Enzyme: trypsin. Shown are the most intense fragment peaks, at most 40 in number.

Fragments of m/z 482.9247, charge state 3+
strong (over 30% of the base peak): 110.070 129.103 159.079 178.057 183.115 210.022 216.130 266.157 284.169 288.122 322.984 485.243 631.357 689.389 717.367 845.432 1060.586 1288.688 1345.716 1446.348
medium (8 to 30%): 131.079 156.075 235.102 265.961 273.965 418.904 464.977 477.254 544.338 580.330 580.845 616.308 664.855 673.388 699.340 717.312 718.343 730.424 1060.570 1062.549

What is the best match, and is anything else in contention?
1. TGEVSKDVSFLHK: 0.99

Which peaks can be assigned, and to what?
284.169 y2 +HK; 631.357 y5 +SFL; 730.424 y6 +V; 1060.586 y9 +SKD; 580.330 y10(2+) +V; 1288.688 y11 +E; 1345.716 y12 +G; 159.079 b2 +TG; 288.122 b3 +E; 129.103 y1-18; 664.855 y12-17(2+); 699.340 b7-18; 131.079 a2; 477.254 precursor-17(3+); 110.070 Imm-H

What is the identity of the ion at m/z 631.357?
m/z 631.357 is due to y5, that is, the last 5 residues (SFLHK), charge 1+.